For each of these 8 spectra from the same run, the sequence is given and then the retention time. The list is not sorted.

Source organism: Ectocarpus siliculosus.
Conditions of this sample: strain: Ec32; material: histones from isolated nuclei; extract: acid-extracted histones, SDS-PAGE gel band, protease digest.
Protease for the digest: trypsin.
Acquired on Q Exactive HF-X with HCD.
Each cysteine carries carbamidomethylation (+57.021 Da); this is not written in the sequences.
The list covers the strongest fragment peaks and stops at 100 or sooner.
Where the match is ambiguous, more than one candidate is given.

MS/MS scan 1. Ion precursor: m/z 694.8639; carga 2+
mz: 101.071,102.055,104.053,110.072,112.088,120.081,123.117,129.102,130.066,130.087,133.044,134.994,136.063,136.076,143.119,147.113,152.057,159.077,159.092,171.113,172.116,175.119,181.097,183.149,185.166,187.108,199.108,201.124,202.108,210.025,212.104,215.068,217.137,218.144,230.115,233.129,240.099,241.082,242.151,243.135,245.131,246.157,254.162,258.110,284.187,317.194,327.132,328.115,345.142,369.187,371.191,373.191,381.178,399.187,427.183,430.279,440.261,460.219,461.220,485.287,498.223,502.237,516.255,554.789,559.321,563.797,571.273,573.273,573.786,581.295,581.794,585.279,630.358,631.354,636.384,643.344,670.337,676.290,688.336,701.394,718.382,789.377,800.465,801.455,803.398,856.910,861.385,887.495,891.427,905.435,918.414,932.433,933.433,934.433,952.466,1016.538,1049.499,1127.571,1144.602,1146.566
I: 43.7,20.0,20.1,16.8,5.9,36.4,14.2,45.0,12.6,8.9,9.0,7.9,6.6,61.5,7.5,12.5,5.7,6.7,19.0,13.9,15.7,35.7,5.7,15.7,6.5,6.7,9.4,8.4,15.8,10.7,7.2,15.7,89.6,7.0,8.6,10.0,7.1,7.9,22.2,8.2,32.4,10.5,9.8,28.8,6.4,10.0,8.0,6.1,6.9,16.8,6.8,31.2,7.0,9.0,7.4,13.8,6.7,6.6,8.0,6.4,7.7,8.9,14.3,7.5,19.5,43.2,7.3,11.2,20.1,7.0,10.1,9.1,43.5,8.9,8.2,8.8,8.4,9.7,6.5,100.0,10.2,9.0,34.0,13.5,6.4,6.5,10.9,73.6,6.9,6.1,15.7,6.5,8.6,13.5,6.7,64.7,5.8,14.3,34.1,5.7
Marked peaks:
175.119	y1 +R
246.157	y2 +A
317.194	y3 +A
430.279	y4 +L
559.321	y5 +E
630.358	y6 +A
701.394	y7 +A
800.465	y8 +V
887.495	y9 +S
1016.538	y10 +E
1144.602	y11 +Q
245.131	b2 +ML
373.191	b3 +Q
502.237	b4 +E
688.336	b6 +SV
1127.571	y11-NH3
563.797	y11-H2O²⁺
217.137	a2
143.119	internal VA-CO
171.113	internal VA
187.108	internal SV
230.115	internal QE-CO
240.099	internal QE-H2O
242.151	internal LQ
243.135	internal EL
258.110	internal QE
327.132	internal QES-H2O
345.142	internal QES
371.191	internal LQE
101.071	imm Q
102.055	imm E
104.053	imm M
112.088	imm R-NH3
Best match: MLQESVAAELAAR [very high]
tR = 59.1 min

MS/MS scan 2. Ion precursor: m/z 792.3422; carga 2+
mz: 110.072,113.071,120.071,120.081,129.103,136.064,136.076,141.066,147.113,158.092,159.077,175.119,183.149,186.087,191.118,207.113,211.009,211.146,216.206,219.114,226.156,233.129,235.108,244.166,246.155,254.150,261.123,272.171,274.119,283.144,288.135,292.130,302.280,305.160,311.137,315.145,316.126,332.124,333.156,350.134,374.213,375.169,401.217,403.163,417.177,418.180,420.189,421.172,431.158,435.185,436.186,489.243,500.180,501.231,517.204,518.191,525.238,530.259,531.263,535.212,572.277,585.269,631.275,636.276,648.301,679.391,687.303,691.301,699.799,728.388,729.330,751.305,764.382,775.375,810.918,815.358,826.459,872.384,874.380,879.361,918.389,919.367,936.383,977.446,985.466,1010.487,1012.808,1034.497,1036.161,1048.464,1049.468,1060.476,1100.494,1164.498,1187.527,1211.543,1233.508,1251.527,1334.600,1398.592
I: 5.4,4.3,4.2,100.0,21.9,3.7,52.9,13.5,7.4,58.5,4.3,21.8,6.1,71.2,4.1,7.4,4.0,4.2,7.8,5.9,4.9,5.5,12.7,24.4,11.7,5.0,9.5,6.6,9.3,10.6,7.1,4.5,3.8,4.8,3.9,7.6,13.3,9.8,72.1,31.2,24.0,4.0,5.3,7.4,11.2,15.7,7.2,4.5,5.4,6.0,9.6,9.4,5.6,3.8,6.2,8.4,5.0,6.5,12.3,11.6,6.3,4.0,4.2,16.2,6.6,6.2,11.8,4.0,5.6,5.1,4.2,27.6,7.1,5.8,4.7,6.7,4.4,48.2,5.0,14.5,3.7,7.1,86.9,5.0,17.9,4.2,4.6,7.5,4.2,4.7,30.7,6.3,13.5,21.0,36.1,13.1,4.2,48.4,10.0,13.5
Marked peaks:
175.119	y1 +R
246.155	y2 +A
374.213	y3 +Q
489.243	y4 +D
636.276	y5 +M[Oxidation]
751.305	y6 +D
879.361	y7 +Q
936.383	y8 +G
1049.468	y9 +L
525.238	y9²⁺
1164.498	y10 +D
1251.527	y11 +S
1398.592	y12 +F
699.799	y12²⁺
186.087	b2 +NA
333.156	b3 +F
420.189	b4 +S
535.212	b5 +D
648.301	b6 +L
572.277	y5-CH4SO
872.384	y8-CH4SO
919.367	y8-NH3
985.466	y9-CH4SO
1100.494	y10-CH4SO
1187.527	y11-CH4SO
1233.508	y11-H2O
1334.600	y12-CH4SO
315.145	b3-H2O
316.126	b3-NH3
403.163	b4-NH3
517.204	b5-H2O
518.191	b5-NH3
631.275	b6-NH3
687.303	b7-H2O
815.358	b8-H2O
158.092	a2
305.160	a3
191.118	internal AF-CO
207.113	internal FS-CO
219.114	internal AF
235.108	internal FS
332.124	internal FSD-H2O
350.134	internal FSD
421.172	internal AFSD
120.081	imm F
Best match: NAFSDLGQDM[Oxidation]DQAR [very high]
tR = 46.3 min

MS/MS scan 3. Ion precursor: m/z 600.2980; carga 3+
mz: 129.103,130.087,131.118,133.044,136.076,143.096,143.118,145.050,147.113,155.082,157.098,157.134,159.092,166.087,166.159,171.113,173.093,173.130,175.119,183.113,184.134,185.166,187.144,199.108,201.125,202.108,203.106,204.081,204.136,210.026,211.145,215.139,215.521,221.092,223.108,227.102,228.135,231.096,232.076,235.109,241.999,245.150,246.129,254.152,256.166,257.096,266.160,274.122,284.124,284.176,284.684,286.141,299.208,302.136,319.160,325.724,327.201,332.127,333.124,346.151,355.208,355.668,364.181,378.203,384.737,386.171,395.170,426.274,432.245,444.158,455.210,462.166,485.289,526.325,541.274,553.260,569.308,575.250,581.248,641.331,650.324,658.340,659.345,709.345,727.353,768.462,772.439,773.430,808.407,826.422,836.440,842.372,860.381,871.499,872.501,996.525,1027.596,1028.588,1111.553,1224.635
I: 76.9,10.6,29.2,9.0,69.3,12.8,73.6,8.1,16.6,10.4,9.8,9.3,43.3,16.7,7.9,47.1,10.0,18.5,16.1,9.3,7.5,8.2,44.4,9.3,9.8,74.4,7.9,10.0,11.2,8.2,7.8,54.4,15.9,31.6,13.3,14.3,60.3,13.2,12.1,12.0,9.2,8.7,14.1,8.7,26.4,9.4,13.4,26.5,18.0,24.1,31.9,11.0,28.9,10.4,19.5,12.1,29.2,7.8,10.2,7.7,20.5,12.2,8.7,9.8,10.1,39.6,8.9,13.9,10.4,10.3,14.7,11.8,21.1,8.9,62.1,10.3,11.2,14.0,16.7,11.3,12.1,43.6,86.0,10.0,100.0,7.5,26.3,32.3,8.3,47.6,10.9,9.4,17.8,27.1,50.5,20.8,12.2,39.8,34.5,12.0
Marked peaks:
147.113	y1 +K
355.208	y3 +AH
541.274	y5 +GE
727.353	y6 +W
364.181	y6²⁺
826.422	y7 +V
996.525	y9 +GL
1111.553	y10 +D
1224.635	y11 +I
274.122	b2 +IC
575.250	b5 +ATE
860.381	b8 +IDG
129.103	y1-H2O
130.087	y1-NH3
266.160	y2-H2O
709.345	y6-H2O
355.668	y6-NH3²⁺
808.407	y7-H2O
842.372	b8-H2O
246.129	a2
284.124	internal ATE-H2O
286.141	internal IDG
302.136	internal ATE
333.124	internal CAT
395.170	internal GEAH
462.166	internal CATE
133.044	imm C(cam)
159.092	imm W
Best match: ICATEIDGLVWGEAHK [very high]
tR = 66.9 min

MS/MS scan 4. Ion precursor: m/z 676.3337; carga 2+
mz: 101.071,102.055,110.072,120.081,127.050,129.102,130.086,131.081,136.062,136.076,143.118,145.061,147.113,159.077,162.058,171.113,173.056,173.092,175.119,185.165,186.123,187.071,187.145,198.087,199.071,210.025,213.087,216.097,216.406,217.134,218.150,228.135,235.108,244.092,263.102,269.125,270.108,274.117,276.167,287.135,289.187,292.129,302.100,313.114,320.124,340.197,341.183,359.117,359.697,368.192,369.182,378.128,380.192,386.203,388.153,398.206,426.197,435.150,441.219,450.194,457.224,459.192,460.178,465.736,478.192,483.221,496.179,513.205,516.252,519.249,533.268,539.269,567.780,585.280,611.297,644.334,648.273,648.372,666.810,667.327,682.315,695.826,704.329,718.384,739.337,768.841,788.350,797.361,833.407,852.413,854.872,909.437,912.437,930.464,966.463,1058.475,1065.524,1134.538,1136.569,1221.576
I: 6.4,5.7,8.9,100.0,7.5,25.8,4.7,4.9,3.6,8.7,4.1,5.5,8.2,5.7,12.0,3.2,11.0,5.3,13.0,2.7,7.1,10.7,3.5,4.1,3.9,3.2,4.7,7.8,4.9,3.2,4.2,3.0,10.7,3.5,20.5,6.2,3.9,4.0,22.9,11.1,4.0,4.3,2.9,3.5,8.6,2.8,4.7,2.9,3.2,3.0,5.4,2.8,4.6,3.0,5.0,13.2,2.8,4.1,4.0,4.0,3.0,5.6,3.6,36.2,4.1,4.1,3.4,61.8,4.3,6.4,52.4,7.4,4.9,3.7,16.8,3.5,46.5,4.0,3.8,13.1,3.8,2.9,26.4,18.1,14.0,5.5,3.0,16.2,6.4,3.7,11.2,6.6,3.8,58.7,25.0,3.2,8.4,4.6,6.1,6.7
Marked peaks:
175.119	y1 +R
276.167	y2 +T
519.249	y5 +GAD
682.315	y6 +Y
739.337	y7 +G
852.413	y8 +L
909.437	y9 +G
966.463	y10 +G
1065.524	y11 +V
533.268	y11²⁺
1136.569	y12 +A
216.097	b2 +QS
287.135	b3 +A
386.203	b4 +V
833.407	b9
198.087	b2-H2O
199.071	b2-NH3
269.125	b3-H2O
270.108	b3-NH3
368.192	b4-H2O
369.182	b4-NH3
426.197	b5-NH3
483.221	b6-NH3
1058.475	b12-H2O
101.071	a1
667.327	p-H2O²⁺
228.135	internal AVG
244.092	internal GAD
292.129	internal YGA
136.076	imm Y
Best match: QSAVGGLGYGADTR [very high]
tR = 40.9 min

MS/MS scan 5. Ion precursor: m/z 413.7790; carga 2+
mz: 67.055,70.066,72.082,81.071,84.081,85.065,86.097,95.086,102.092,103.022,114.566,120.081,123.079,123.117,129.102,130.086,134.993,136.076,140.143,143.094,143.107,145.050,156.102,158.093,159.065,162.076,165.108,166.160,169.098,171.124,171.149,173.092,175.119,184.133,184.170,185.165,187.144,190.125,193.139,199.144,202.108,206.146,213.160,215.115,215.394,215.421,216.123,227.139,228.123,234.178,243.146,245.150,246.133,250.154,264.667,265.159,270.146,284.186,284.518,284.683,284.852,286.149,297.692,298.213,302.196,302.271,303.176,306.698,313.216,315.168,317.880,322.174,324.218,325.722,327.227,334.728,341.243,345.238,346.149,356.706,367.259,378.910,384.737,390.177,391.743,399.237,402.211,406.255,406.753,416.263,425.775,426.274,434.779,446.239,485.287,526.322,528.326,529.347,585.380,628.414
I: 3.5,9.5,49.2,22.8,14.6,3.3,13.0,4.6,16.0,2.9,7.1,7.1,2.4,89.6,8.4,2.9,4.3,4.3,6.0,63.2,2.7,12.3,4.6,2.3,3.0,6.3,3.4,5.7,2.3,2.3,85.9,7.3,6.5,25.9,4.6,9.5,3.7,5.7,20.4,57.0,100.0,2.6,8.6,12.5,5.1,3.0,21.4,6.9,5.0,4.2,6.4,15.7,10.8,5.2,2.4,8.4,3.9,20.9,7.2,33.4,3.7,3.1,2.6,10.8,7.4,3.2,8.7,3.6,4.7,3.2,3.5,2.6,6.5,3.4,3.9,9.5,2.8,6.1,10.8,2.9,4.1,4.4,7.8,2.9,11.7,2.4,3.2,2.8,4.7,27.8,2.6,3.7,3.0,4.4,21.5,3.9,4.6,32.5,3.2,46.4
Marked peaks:
175.119	y1 +R
303.176	y3 +AG
416.263	y4 +L
529.347	y5 +L
628.414	y6 +V
199.144	b2 +VV
298.213	b3 +V
158.093	y1-NH3
215.115	y2-NH3
286.149	y3-NH3
399.237	y4-NH3
171.149	a2
72.082	imm V
86.097	imm L/I
Best match: VVVLLAGR [very high]
tR = 49.8 min

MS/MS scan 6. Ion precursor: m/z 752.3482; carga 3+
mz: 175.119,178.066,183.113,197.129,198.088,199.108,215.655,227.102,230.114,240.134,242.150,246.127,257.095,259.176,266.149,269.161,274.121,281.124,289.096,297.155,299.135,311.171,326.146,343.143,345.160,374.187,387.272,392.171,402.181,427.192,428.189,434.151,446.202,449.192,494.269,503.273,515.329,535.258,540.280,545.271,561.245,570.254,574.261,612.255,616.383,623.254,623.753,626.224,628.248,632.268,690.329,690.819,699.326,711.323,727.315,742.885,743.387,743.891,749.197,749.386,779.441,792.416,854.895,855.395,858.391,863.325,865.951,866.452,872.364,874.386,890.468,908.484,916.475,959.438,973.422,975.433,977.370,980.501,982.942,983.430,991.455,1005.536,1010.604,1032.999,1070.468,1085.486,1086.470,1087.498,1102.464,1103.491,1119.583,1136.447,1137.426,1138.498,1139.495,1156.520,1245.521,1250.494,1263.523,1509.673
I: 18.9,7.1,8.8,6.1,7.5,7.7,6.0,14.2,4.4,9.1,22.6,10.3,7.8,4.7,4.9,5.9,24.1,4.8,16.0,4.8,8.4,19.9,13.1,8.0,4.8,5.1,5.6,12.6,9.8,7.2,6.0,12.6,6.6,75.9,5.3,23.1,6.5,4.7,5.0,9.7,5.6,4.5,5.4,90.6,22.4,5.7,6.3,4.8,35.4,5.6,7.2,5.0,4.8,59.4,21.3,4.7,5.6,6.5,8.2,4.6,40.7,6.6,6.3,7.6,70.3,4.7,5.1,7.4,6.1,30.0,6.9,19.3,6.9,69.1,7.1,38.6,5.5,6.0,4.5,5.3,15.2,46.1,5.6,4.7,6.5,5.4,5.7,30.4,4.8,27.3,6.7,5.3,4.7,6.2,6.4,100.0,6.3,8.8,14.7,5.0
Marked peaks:
175.119	y1 +R
387.272	y3 +LV
515.329	y4 +Q
616.383	y5 +T
779.441	y6 +Y
908.484	y7 +E
1005.536	y8 +P
503.273	y8²⁺
1119.583	y9 +N
1509.673	y12 +DCD
854.895	y14²⁺ +AK
991.455	y16²⁺ +CL
274.121	b2 +LC
434.151	b3 +C
1136.447	b9
1250.494	b10 +N
890.468	y7-H2O
494.269	y8-H2O²⁺
982.942	y16-NH3²⁺
246.127	a2
345.160	internal CLA
855.395	y14²⁺ iso1
Best match: LCCLAKDCDNPEYTQLVR [very high]
tR = 51.6 min

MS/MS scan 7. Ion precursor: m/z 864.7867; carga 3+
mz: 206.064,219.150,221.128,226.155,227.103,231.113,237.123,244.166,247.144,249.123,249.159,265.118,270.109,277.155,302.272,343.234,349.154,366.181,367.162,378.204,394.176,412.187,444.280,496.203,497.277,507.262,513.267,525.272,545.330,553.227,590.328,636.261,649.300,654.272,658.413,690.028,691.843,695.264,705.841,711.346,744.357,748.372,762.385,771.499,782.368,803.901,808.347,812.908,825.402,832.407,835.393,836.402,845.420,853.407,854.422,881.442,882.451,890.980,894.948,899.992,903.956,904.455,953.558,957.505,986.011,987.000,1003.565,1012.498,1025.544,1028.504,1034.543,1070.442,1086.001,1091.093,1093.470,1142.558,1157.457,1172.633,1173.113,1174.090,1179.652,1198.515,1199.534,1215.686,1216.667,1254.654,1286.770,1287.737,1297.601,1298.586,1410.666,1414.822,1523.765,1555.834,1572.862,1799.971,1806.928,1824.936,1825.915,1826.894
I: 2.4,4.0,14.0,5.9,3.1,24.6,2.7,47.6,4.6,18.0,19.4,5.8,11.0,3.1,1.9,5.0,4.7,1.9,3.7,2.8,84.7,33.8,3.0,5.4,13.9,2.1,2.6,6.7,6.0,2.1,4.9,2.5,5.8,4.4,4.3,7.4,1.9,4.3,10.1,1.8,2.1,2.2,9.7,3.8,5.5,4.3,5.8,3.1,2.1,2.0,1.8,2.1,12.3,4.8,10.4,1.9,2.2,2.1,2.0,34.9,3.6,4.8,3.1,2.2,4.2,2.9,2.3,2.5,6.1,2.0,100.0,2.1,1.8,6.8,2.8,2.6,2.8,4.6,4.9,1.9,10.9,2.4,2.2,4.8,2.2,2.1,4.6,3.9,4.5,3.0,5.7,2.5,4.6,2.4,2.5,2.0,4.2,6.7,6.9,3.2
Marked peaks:
244.166	y2 +PK
343.234	y3 +V
444.280	y4 +T
545.330	y5 +T
658.413	y6 +L
771.499	y7 +L
1215.686	y11
1414.822	y13 +KA
899.992	y17²⁺
957.505	y18²⁺ +D
986.011	y19²⁺ +G
1034.543	y20²⁺ +P
1091.093	y21²⁺ +I
1172.633	y22²⁺ +Y
249.123	b2 +FT
412.187	b3 +Y
525.272	b4 +I
226.155	y2-H2O
890.980	y17-H2O²⁺
1025.544	y20-H2O²⁺
231.113	b2-H2O
394.176	b3-H2O
507.262	b4-H2O
221.128	a2
497.277	a4
227.103	internal PE
237.123	internal TY-CO
249.159	internal YI-CO
265.118	internal TY
270.109	internal PGD
277.155	internal YI
367.162	internal PGDP
378.204	internal TYI
496.203	internal PGDPE
513.267	internal PEGTK
553.227	internal PGDPEG
Best match: FTYIPGDPEGTKASEEVLLTTVPK [very high]
tR = 75.0 min

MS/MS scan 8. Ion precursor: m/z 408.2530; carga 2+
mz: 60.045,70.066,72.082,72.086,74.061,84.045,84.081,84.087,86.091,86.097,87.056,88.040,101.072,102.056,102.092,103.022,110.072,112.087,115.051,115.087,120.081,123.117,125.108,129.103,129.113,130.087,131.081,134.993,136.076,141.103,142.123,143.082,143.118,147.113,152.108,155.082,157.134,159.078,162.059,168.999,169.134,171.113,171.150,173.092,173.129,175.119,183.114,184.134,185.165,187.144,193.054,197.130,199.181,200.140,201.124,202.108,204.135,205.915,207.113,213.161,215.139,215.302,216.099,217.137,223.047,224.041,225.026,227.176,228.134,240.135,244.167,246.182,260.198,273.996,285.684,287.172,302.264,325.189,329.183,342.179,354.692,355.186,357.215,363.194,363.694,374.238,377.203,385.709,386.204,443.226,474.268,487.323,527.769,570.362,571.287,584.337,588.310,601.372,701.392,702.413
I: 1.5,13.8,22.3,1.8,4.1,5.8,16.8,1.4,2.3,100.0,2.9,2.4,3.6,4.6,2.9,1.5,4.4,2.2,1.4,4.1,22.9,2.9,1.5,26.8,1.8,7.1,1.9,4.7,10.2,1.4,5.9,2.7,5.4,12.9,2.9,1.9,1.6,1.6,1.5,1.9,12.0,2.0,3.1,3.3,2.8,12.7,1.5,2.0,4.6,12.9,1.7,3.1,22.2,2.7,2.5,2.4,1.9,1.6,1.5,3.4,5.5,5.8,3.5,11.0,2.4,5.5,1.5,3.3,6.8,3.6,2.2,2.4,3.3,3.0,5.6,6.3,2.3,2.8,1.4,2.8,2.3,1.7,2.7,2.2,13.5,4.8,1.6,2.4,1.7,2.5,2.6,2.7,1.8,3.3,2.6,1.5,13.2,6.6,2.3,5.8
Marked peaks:
147.113	y1 +K
260.198	y2 +I
374.238	y3 +N
487.323	y4 +L
244.167	y4²⁺
601.372	y5 +N
702.413	y6 +T
215.139	b2 +LT
329.183	b3 +N
129.103	y1-H2O
130.087	y1-NH3
357.215	y3-NH3
584.337	y5-NH3
197.130	b2-H2O
187.144	a2
342.179	internal NLN
443.226	internal TNLN
74.061	imm T
84.081	imm K-NH3
86.097	imm L/I
87.056	imm N
Best match: LTNLNIK [very high]
tR = 35.5 min